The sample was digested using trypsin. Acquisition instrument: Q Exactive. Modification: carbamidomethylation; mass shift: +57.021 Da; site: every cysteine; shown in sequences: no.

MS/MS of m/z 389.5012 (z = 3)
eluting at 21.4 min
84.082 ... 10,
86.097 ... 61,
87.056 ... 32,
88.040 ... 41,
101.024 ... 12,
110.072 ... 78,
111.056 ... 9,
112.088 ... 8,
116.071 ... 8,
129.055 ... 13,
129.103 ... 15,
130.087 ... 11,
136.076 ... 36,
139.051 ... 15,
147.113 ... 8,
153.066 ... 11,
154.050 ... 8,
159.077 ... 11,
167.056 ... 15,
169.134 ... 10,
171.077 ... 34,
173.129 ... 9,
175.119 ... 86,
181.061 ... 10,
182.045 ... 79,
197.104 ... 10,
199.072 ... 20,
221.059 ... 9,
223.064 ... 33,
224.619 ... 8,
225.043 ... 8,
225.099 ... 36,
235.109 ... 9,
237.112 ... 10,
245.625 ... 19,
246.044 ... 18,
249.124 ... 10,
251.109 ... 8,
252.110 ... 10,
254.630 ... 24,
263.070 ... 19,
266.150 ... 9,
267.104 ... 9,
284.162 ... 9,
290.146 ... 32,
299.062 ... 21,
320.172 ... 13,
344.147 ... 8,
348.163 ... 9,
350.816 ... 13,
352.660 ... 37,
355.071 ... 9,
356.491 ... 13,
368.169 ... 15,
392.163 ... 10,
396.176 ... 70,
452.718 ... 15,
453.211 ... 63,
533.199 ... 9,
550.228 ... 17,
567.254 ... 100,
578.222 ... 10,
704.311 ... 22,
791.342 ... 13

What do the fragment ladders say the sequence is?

The precursor ion (m/z 389.5012, charge 3+) has a neutral mass of 1165.482 Da.

y series | from C-terminus | start H2O + H+ (19.018):
y1 175.119: +156.101 = R
y2 290.146: +115.027 = D
y3 453.211: +163.065 = Y
y4 567.254: +114.043 = N
y5 704.311: +137.057 = H
y6 791.342: +87.031 = S
What remains between the final y ion and the whole peptide (MH+)? 375.15 = an unresolved gap

What the steps support is [375.15 Da]SHNYDR; they leave the rest open.

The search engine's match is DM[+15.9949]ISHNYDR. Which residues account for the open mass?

- DM[+15.9949]I: calculated 375.146, observed 375.15
Total: 1165.482 Da calculated, 1165.482 Da from the precursor.

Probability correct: 0.99
Annotated peaks:
y1+: 175.119
y2+: 290.146
y3+: 453.211
y4+: 567.254
y5+: 704.311
y5++: 352.660
y6+: 791.342
y6++: 396.176
y7++: 452.718
b2+: 263.070
y4-NH3+: 550.228
y5-NH3++: 344.147
b2-CH4SO+: 199.072
a1+: 88.040
a3+: 348.163
p-CH4SO+++: 368.169
SH-CO internal: 197.104
SH internal: 225.099
HN internal: 252.110
Imm-L/I: 86.097
Imm-N: 87.056
Imm-H: 110.072
Imm-R-NH3: 112.088
Imm-Y: 136.076